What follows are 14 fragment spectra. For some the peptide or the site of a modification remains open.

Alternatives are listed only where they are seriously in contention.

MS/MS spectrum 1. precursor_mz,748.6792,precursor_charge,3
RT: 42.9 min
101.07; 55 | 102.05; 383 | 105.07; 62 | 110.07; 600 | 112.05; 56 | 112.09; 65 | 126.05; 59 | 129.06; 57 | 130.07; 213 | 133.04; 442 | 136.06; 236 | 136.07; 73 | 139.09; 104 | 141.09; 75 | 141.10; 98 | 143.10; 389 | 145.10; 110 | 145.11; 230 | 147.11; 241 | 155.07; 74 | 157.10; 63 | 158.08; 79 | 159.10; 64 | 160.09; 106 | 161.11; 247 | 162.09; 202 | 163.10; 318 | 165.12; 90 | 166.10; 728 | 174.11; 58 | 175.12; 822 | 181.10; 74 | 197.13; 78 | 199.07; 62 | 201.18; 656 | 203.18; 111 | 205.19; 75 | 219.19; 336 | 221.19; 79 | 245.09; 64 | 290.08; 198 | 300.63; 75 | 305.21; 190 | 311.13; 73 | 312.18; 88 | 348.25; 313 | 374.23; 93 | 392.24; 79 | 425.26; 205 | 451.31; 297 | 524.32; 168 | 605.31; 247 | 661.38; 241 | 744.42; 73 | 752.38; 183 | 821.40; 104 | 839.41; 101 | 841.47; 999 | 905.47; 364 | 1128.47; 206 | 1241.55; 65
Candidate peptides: {"[iTRAQ8plex]-SS[Phospho]GSFSC[Carbamidomethyl]EIPM[Oxidation]HVLHR": 0.40, "[iTRAQ8plex]-SSGS[Phospho]FSC[Carbamidomethyl]EIPM[Oxidation]HVLHR": 0.35, "[iTRAQ8plex]-S[Phospho]SGSFSC[Carbamidomethyl]EIPM[Oxidation]HVLHR": 0.15, "[iTRAQ8plex]-SSGSFS[Phospho]C[Carbamidomethyl]EIPM[Oxidation]HVLHR": 0.10}
Localization is not certain.
Ions assigned (best match): 841.47 -> y7-CH4SO | 175.12 -> y1 | 110.07 -> immonium H | 133.04 -> immonium C(cam) | 102.05 -> immonium E | 905.47 -> y7 | 605.31 -> b4-H3PO4 | 661.38 -> y5 | 1128.47 -> b8-H3PO4 | 425.26 -> y3 | 305.21 -> tag ion | 752.38 -> b5-H3PO4 | 524.32 -> y4 | 839.41 -> b6-H3PO4 | 312.18 -> y2 | 392.24 -> b1 | 744.42 -> y6-CH4SO | 1241.55 -> b9-H3PO4 | 112.09 -> immonium R-NH3

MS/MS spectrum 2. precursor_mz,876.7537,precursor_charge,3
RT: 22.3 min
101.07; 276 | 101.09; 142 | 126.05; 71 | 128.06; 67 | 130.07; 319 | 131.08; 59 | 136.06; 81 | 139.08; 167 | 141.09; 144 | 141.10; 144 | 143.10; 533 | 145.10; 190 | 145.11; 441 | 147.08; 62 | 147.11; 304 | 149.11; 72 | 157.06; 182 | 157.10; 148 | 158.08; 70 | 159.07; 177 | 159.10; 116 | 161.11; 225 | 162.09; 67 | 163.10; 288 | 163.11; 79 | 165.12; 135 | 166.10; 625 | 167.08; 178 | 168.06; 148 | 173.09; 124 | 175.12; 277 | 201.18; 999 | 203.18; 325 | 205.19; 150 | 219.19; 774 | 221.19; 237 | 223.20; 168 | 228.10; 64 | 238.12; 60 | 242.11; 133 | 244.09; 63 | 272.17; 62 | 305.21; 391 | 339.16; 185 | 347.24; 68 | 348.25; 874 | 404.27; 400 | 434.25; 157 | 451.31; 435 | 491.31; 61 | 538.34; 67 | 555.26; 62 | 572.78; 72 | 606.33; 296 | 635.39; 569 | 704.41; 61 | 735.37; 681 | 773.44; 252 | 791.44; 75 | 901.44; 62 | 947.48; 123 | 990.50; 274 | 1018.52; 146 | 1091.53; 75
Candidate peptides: {"[iTRAQ8plex]-VSDEPSATASSSAASSSS[Phospho]PSK[iTRAQ8plex]": 0.70, "[iTRAQ8plex]-VSDEPSATASSSAASSS[Phospho]SPSK[iTRAQ8plex]": 0.10}
Localization is not certain.
Ions assigned (best match): 735.37 -> b4 | 635.39 -> y3 | 451.31 -> y1 | 404.27 -> b1 | 305.21 -> tag ion | 606.33 -> b3 | 990.50 -> b7 | 791.44 -> y5-H3PO4 | 1091.53 -> b8 | 538.34 -> y2 | 901.44 -> b6-H2O | 491.31 -> b2 | 704.41 -> y4-H3PO4

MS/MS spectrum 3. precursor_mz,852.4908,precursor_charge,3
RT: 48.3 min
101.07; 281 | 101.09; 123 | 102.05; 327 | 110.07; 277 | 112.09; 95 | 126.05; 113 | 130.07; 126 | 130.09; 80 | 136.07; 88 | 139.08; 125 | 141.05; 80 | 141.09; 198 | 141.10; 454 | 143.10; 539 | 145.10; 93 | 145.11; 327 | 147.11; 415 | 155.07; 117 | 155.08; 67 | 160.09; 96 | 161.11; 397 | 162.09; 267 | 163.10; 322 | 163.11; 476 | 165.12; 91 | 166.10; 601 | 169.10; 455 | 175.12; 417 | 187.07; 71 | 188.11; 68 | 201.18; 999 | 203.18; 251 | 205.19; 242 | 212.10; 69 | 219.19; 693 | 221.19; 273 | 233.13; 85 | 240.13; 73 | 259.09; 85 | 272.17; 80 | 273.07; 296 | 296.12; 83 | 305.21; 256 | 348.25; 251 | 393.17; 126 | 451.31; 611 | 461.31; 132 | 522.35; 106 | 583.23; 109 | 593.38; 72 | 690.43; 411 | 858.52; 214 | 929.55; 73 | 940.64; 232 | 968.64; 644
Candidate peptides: {"[iTRAQ8plex]-RPLILAPPES[Phospho]PAAPAPAAK[iTRAQ8plex]": 0.90}
Modifications: an iTRAQ 8-plex tag on the N-terminus, phosphorylation on S10 and an iTRAQ 8-plex tag on K19
Theoretical neutral mass: 2554.4498 Da
Matched intensity: 23%
Cleavages seen: 7 of 18
Order taken from the database: P2-A6, P7-A12, P14-A15, P16-A17
Ions assigned: 968.64 -> b6 | 451.31 -> y1 | 690.43 -> y4 | 102.05 -> immonium E | 305.21 -> tag ion | 940.64 -> a6 | 858.52 -> y6 | 461.31 -> b1 | 522.35 -> y2 | 112.09 -> immonium R-NH3 | 929.55 -> y7

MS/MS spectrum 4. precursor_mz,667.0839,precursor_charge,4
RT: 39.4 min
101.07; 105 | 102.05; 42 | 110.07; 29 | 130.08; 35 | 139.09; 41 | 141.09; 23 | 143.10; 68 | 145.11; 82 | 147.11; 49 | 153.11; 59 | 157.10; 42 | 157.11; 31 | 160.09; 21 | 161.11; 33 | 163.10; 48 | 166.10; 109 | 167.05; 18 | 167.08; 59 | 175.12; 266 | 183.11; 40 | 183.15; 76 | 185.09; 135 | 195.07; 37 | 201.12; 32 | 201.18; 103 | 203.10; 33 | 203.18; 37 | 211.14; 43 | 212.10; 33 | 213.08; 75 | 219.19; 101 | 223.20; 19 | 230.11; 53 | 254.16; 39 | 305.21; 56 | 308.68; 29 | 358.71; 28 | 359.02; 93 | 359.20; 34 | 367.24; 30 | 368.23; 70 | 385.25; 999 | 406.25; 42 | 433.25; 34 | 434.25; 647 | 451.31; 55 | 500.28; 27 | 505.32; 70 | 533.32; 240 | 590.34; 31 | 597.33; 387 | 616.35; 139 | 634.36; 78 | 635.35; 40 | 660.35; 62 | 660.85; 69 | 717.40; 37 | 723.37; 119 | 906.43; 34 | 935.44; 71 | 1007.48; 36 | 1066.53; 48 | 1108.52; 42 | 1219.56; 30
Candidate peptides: {"[iTRAQ8plex]-EVTT[Phospho]QTTNSPRPIGSDPDPLR": 0.55, "[iTRAQ8plex]-EVTTQTTNS[Phospho]PRPIGSDPDPLR": 0.20, "[iTRAQ8plex]-EVT[Phospho]TQTTNSPRPIGSDPDPLR": 0.15, "[iTRAQ8plex]-EVTTQT[Phospho]TNSPRPIGSDPDPLR": 0.05}
Localization is not certain.
Ions assigned (best match): 385.25 -> y3 | 434.25 -> b1 | 597.33 -> y5 | 175.12 -> y1 | 533.32 -> b2 | 616.35 -> b3-H2O | 185.09 -> int. SP | 101.07 -> immonium Q | 634.36 -> b3 | 183.15 -> int. PI-CO | 213.08 -> int. DP | 368.23 -> y3-NH3 | 505.32 -> a2 | 660.85 -> y12++ isotope | 660.35 -> y12++ | 167.08 -> int. SP-H2O | 305.21 -> tag ion | 230.11 -> int. QT | 1066.53 -> y10 | 211.14 -> int. PI | 157.10 -> int. SP-CO | 406.25 -> a1 | 102.05 -> immonium E | 183.11 -> int. VT-H2O | 254.16 -> int. PR | 717.40 -> b4-H3PO4 | 1007.48 -> y18-H2O++ | 203.10 -> int. TT | 212.10 -> int. QT-H2O | 201.12 -> int. VT | 157.11 -> y1-H2O | 367.24 -> y3-H2O | 500.28 -> y4

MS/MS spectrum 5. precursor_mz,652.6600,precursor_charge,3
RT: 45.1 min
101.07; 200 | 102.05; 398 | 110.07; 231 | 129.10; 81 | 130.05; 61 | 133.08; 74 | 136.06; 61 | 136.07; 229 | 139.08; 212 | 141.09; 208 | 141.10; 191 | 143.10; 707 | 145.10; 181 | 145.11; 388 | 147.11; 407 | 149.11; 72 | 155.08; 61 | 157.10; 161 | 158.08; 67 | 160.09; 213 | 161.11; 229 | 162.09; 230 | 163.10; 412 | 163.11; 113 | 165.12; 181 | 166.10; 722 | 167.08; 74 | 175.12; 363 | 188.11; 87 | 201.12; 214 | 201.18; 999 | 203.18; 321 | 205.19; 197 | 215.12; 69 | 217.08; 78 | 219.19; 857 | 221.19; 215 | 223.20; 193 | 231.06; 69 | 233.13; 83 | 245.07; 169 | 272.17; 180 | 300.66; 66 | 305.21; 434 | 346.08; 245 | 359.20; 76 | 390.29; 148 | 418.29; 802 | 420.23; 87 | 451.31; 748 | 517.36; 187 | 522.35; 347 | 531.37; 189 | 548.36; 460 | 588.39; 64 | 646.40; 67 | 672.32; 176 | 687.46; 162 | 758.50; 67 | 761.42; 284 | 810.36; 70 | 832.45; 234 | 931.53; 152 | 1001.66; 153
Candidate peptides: {"[iTRAQ8plex]-IVEDAVVSS[Phospho]PSESPR": 0.65, "[iTRAQ8plex]-IVEDAVVS[Phospho]SPSESPR": 0.20}
Localization is not certain.
Ions assigned (best match): 418.29 -> b1 | 305.21 -> tag ion | 102.05 -> immonium E | 175.12 -> y1 | 761.42 -> b4 | 832.45 -> b5 | 517.36 -> b2 | 272.17 -> y2 | 672.32 -> y6 | 931.53 -> b6 | 390.29 -> a1 | 359.20 -> y3 | 646.40 -> b3

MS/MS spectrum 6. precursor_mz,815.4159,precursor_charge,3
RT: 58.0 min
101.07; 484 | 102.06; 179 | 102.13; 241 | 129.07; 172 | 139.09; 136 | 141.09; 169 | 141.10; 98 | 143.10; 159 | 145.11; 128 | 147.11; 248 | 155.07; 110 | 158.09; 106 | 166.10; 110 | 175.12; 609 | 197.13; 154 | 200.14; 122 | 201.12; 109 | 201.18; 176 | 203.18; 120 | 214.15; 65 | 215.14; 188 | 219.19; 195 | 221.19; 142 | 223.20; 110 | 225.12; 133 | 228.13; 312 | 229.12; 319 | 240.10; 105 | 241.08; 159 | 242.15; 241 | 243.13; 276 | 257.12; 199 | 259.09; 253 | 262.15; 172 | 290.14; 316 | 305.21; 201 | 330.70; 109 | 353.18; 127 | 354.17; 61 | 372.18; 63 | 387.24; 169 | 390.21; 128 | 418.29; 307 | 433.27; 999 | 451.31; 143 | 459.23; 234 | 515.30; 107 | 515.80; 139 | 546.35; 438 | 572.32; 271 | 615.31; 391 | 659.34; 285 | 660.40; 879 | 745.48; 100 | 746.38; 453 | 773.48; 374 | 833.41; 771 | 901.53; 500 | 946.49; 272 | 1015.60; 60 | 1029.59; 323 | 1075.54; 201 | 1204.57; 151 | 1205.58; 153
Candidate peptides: {"[iTRAQ8plex]-QLNLQQLEELSSSLS[Phospho]QSR": 0.98}
Modifications: an iTRAQ 8-plex tag on the N-terminus and phosphorylation on S15
Theoretical neutral mass: 2443.2263 Da
Matched intensity: 67%
Cleavages seen: 9 of 17
Order taken from the database: L7-S15
Ions assigned: 433.27 -> b1 | 660.40 -> b3 | 833.41 -> y8-H3PO4 | 175.12 -> y1 | 901.53 -> b5 | 101.07 -> immonium Q | 746.38 -> y7-H3PO4 | 546.35 -> b2 | 773.48 -> b4 | 1029.59 -> b6 | 228.13 -> int. LN | 659.34 -> y6-H3PO4 | 243.13 -> int. LE | 946.49 -> y9-H3PO4 | 572.32 -> y5-H3PO4 | 259.09 -> int. EE | 242.15 -> int. LQ | 459.23 -> y4-H3PO4 | 1075.54 -> y10-H3PO4 | 257.12 -> int. QQ | 215.14 -> int. LE-CO | 102.06 -> immonium E | 262.15 -> y2 | 241.08 -> int. EE-H2O | 1205.58 -> y11-H3PO4 isotope | 1204.57 -> y11-H3PO4 | 225.12 -> int. LE-H2O | 390.21 -> y3 | 200.14 -> int. LN-CO | 201.12 -> int. LS | 158.09 -> y1-NH3 | 745.48 -> a4 | 214.15 -> int. LQ-CO | 372.18 -> int. LEE | 354.17 -> int. LEE-H2O

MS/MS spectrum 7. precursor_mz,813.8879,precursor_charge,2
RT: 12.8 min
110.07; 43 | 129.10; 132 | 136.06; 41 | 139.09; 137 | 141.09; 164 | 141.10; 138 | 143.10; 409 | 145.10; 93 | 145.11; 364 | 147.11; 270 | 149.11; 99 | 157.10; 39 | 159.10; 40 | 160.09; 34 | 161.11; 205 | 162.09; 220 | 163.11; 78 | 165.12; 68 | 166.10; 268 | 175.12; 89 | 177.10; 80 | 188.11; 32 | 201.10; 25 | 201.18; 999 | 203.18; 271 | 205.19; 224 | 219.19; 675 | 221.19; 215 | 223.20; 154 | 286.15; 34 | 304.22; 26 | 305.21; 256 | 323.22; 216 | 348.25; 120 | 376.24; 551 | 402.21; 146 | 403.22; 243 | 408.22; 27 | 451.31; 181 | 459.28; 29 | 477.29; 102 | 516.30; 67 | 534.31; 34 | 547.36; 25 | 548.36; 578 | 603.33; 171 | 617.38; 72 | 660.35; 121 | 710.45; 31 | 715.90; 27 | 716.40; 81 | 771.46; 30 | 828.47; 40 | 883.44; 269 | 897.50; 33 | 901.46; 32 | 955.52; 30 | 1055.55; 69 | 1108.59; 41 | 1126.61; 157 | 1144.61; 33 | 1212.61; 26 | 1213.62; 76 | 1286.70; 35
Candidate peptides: {"[iTRAQ8plex]-ATGS[Phospho]GPGS[Phospho]PK[iTRAQ8plex]": 0.95}
Modifications: an iTRAQ 8-plex tag on the N-terminus, phosphorylation on S4, phosphorylation on S8 and an iTRAQ 8-plex tag on K10
Theoretical neutral mass: 1625.7677 Da
Matched intensity: 19%
Cleavages seen: 4 of 9
Order taken from the database: S4-S8, P9-K10
Ions assigned: 548.36 -> y2 | 376.24 -> b1 | 603.33 -> b4-H3PO4 | 660.35 -> b5-H3PO4 | 477.29 -> b2 | 617.38 -> y3-H3PO4 | 516.30 -> b3-H2O | 828.47 -> y6-H3PO4 | 534.31 -> b3 | 771.46 -> y5-H3PO4 | 459.28 -> b2-H2O

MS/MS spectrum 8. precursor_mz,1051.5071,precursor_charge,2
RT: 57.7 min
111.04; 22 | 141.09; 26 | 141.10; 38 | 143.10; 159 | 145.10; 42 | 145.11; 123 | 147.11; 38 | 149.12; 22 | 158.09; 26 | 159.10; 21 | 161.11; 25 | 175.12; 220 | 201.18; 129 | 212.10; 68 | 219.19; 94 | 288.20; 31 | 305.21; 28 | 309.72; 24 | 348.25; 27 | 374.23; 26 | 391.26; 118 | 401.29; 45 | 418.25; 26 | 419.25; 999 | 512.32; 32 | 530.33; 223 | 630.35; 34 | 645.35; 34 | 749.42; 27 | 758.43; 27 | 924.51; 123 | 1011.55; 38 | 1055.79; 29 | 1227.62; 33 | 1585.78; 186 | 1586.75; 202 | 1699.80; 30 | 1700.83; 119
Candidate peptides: {"[iTRAQ8plex]-NPNFSESPS[Phospho]LDELLR": 0.50, "[iTRAQ8plex]-NPNFSES[Phospho]PSLDELLR": 0.40}
Localization is not certain.
Ions assigned (best match): 419.25 -> b1 | 530.33 -> y4 | 175.12 -> y1 | 1585.78 -> y14-H3PO4 | 924.51 -> y8-H3PO4 | 391.26 -> a1 | 212.10 -> int. PN | 401.29 -> y3 | 1011.55 -> y9-H3PO4 | 630.35 -> b3 | 645.35 -> y5 | 1227.62 -> y11-H3PO4 | 512.32 -> y4-H2O | 288.20 -> y2 | 758.43 -> y6 | 158.09 -> y1-NH3

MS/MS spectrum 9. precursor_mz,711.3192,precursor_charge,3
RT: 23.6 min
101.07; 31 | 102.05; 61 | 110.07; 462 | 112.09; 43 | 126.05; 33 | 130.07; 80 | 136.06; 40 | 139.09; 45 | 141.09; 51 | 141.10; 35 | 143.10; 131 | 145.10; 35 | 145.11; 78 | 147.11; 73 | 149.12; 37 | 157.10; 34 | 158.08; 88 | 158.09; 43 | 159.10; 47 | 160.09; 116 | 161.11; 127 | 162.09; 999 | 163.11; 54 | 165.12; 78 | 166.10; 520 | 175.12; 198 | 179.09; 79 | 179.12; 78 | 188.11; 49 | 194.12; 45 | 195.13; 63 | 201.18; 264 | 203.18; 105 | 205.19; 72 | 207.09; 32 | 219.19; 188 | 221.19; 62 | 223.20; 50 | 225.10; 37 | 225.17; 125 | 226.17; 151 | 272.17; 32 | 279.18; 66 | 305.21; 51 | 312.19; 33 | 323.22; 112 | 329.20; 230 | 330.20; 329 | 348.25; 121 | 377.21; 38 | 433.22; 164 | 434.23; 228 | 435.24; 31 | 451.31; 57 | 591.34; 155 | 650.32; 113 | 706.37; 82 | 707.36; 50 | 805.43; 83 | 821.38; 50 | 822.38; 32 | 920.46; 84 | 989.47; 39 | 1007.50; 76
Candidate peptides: {"[iTRAQ8plex]-ETDGNS[Phospho]HSDVDTLTTR": 0.90, "[iTRAQ8plex]-ETDGNSHS[Phospho]DVDTLTTR": 0.10}
Localization is not certain.
Modifications: an iTRAQ 8-plex tag on the N-terminus and phosphorylation on S6
Theoretical neutral mass: 2130.9373 Da
Matched intensity: 21%
Cleavages seen: 9 of 15
Order taken from the database: E1-D3, G4-N5, S6-H7, T12-L13
Ions assigned (best match): 110.07 -> immonium H | 175.12 -> y1 | 591.34 -> y5 | 650.32 -> b3 | 920.46 -> y8 | 805.43 -> y7 | 706.37 -> y6 | 1007.50 -> y9 | 102.05 -> immonium E | 821.38 -> b5 | 158.09 -> y1-NH3 | 112.09 -> immonium R-NH3 | 989.47 -> y9-H2O | 377.21 -> y3

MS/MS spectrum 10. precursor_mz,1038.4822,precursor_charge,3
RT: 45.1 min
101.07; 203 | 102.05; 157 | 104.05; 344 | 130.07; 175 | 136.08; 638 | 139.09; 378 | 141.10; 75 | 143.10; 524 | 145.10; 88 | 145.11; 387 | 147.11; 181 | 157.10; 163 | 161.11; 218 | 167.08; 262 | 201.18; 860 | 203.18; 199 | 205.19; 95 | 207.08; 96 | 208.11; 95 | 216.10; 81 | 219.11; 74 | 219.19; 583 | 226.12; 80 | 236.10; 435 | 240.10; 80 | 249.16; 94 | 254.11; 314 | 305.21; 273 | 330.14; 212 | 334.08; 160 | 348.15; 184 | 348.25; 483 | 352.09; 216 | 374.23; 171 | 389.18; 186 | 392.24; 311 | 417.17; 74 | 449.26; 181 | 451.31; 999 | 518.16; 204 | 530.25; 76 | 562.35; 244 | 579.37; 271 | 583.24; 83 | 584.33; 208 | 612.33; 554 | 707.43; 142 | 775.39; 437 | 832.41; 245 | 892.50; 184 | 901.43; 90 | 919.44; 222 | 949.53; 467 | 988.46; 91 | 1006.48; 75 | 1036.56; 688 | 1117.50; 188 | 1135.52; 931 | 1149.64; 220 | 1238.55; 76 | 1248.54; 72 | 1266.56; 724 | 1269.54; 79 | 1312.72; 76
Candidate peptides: {"[iTRAQ8plex]-SGYYGSSEMPSS[Phospho]PSYLSGGQQQK[iTRAQ8plex]": 0.65, "[iTRAQ8plex]-SGYYGSSEMPS[Phospho]SPSYLSGGQQQK[iTRAQ8plex]": 0.15, "[iTRAQ8plex]-SGYYGSSEMPSSPS[Phospho]YLSGGQQQK[iTRAQ8plex]": 0.15}
Localization is not certain.
Ions assigned (best match): 451.31 -> y1 | 1135.52 -> b8 | 1266.56 -> b9 | 1036.56 -> y7 | 136.08 -> immonium Y | 612.33 -> b3 | 949.53 -> y6 | 775.39 -> b4 | 104.05 -> immonium M | 392.24 -> b1 | 305.21 -> tag ion | 579.37 -> y2 | 832.41 -> b5 | 562.35 -> y2-NH3 | 919.44 -> b6 | 1149.64 -> y8 | 352.09 -> int. PSS[Phospho] | 330.14 -> int. SGGQ | 584.33 -> a3 | 101.07 -> immonium Q | 1117.50 -> b8-H2O | 348.15 -> int. PSY | 892.50 -> y5 | 449.26 -> b2 | 334.08 -> int. PSS[Phospho]-H2O | 102.05 -> immonium E | 707.43 -> y3 | 988.46 -> b7-H2O | 901.43 -> b6-H2O | 1238.55 -> a9 | 1312.72 -> y9 | 1006.48 -> b7 | 1248.54 -> b9-H2O

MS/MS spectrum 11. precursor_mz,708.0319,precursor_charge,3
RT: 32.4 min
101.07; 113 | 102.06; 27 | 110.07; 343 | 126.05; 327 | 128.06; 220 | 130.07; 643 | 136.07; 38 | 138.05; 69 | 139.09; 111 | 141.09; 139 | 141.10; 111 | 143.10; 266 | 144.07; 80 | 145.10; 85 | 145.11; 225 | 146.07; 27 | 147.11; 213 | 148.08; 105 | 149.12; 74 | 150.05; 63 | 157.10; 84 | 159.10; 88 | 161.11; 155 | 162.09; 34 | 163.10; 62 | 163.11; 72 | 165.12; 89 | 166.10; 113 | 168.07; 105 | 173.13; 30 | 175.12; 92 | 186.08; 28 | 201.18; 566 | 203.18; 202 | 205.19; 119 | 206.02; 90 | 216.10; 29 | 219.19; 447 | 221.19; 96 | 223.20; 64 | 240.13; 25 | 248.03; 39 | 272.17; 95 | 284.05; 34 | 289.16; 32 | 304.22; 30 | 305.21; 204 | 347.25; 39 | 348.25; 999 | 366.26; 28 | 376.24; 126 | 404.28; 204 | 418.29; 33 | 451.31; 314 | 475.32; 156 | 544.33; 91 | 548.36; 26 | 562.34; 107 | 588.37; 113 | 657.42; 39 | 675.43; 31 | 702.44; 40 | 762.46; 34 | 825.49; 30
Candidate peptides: {"[iTRAQ8plex]-VASISTGSTC[Carbamidomethyl]S[Phospho]VHK[iTRAQ8plex]": 0.40, "[iTRAQ8plex]-VASISTGS[Phospho]TC[Carbamidomethyl]SVHK[iTRAQ8plex]": 0.15, "[iTRAQ8plex]-VASIST[Phospho]GSTC[Carbamidomethyl]SVHK[iTRAQ8plex]": 0.15, "[iTRAQ8plex]-VASISTGST[Phospho]C[Carbamidomethyl]SVHK[iTRAQ8plex]": 0.15}
Localization is not certain.
Ions assigned (best match): 110.07 -> immonium H | 451.31 -> y1 | 404.28 -> b1 | 305.21 -> tag ion | 475.32 -> b2 | 588.37 -> y2 | 562.34 -> b3 | 544.33 -> b3-H2O | 657.42 -> b4-H2O | 762.46 -> b5 | 675.43 -> b4

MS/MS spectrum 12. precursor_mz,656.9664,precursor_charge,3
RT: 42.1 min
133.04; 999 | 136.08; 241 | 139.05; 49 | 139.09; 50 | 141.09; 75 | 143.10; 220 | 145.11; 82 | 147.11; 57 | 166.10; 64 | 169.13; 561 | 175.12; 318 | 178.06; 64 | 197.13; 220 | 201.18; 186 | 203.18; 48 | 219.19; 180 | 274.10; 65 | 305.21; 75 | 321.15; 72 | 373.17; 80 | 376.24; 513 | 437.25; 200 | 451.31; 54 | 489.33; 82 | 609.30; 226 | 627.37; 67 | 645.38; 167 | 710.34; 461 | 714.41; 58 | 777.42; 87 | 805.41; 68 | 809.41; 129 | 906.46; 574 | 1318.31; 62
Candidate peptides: {"[iTRAQ8plex]-ALS[Phospho]SC[Carbamidomethyl]C[Carbamidomethyl]PVTGDVYR": 0.60, "[iTRAQ8plex]-ALSS[Phospho]C[Carbamidomethyl]C[Carbamidomethyl]PVTGDVYR": 0.35}
Localization is not certain.
Ions assigned (best match): 133.04 -> immonium C(cam) | 906.46 -> y8 | 169.13 -> int. PV-CO | 376.24 -> b1 | 710.34 -> y6 | 175.12 -> y1 | 136.08 -> immonium Y | 609.30 -> y5 | 197.13 -> int. PV | 437.25 -> y3 | 645.38 -> b4-H3PO4 | 809.41 -> y7 | 489.33 -> b2 | 373.17 -> int. VTGD | 305.21 -> tag ion | 321.15 -> y2-NH3 | 805.41 -> b5-H3PO4 | 274.10 -> int. TGD

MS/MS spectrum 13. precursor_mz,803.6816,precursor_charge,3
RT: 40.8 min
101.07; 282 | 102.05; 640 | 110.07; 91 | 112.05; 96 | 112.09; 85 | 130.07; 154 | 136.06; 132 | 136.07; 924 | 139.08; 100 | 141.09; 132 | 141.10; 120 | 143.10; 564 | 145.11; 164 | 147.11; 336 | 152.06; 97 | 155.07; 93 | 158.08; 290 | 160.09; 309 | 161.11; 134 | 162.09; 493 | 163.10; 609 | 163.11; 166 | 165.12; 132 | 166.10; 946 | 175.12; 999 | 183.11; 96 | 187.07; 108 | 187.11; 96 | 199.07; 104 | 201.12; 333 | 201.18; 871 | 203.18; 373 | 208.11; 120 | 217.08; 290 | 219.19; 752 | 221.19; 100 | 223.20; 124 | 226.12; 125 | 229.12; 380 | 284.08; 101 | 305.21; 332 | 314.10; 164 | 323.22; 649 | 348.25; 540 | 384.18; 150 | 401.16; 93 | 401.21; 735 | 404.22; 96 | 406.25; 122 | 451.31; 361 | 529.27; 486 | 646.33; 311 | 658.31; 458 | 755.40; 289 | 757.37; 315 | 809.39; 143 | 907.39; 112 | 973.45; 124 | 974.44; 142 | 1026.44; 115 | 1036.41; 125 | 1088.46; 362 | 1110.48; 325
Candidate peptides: {"[iTRAQ8plex]-TNS[Phospho]GYEGDIDSEVEQPER": 0.95}
Modifications: an iTRAQ 8-plex tag on the N-terminus and phosphorylation on S3
Theoretical neutral mass: 2408.0324 Da
Matched intensity: 38%
Cleavages seen: 10 of 17
Order taken from the database: N2-Y5, G7-I9, S11-E12, P16-E17
Ions assigned: 175.12 -> y1 | 136.07 -> immonium Y | 401.21 -> y3 | 102.05 -> immonium E | 529.27 -> y4 | 658.31 -> y5 | 1088.46 -> y9 | 305.21 -> tag ion | 1110.48 -> b8-H3PO4 | 757.37 -> y6 | 646.33 -> b4-H3PO4 | 101.07 -> immonium Q | 384.18 -> y3-NH3 | 809.39 -> b5-H3PO4 | 1036.41 -> b6 | 973.45 -> y8 | 406.25 -> b1 | 907.39 -> b5 | 401.16 -> int. GDID | 112.09 -> immonium R-NH3

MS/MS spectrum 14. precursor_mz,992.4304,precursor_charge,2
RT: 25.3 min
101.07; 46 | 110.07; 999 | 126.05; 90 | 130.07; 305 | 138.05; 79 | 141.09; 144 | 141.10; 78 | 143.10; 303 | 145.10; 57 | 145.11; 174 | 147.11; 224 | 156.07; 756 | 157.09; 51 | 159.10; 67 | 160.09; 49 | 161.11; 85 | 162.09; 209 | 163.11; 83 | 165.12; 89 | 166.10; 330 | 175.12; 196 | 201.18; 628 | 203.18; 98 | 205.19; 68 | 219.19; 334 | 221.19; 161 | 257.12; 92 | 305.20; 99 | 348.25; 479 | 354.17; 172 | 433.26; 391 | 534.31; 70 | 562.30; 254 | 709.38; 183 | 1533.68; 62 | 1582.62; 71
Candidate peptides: {"[iTRAQ8plex]-QEFPDRPC[Carbamidomethyl]ES[Phospho]PTH": 0.90}
Modifications: an iTRAQ 8-plex tag on the N-terminus, carbamidomethylation on C8 and phosphorylation on S10
Theoretical neutral mass: 1982.8500 Da
Matched intensity: 39%
Cleavages seen: 6 of 12
Order taken from the database: P4-S10
Ions assigned: 110.07 -> immonium H | 156.07 -> y1 | 433.26 -> b1 | 562.30 -> b2 | 709.38 -> b3 | 354.17 -> y3 | 257.12 -> y2 | 534.31 -> a2 | 101.07 -> immonium Q

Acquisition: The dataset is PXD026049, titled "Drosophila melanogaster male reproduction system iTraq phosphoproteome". Species: Drosophila melanogaster. Sample details: material: male reproductive system (testis, accessory gland, ejaculatory duct, ejaculatory bulb); extract: TiO2 phosphopeptide enrichment; mixed conditions: Wolbachia wMel-infected and uninfected males, 3 replicates each. The protease here was trypsin. Mass spectrometer: Q Exactive HF. Fragmentation method: HCD.